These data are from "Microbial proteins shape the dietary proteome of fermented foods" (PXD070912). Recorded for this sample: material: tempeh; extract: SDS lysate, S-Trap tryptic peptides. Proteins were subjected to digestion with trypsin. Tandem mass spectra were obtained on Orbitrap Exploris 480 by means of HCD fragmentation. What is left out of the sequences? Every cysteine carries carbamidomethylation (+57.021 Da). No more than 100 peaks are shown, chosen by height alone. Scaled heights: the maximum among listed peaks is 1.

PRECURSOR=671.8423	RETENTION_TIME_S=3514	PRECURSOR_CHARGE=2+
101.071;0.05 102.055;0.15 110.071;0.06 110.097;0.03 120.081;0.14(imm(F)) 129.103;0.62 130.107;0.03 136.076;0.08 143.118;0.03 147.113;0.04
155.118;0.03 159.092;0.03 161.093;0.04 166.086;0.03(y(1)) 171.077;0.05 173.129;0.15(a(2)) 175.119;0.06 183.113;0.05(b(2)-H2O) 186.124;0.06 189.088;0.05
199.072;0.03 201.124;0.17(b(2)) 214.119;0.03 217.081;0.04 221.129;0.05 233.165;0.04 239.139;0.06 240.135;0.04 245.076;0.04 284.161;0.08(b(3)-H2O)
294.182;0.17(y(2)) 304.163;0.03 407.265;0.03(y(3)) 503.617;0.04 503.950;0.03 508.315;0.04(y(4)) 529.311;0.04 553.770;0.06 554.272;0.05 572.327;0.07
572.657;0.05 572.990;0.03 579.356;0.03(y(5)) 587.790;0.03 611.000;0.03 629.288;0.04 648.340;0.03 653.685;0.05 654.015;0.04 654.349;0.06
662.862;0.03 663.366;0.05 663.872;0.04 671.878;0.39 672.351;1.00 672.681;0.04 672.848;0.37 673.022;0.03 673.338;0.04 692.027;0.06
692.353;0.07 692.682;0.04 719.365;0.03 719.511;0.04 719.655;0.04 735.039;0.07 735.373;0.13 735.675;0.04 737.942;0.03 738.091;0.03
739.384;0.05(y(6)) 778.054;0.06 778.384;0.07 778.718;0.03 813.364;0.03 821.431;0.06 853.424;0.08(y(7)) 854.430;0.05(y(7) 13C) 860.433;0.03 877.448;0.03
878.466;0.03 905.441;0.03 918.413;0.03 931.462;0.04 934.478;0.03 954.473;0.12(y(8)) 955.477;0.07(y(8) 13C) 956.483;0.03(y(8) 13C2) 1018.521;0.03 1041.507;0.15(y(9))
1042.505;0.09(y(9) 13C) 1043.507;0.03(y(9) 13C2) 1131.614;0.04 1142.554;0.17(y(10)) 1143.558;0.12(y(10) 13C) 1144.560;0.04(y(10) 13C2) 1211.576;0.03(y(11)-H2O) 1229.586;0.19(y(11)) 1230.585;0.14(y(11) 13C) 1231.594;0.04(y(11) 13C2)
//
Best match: ISTSTNCATIKF (99%)
Mods: only the fixed ones
Calculated mass: 1341.6599 Da
Explained intensity: 29%
Bonds covered: 11 of 11
Neutral mass: 1341.670 Da
Residues the ladder does not order: none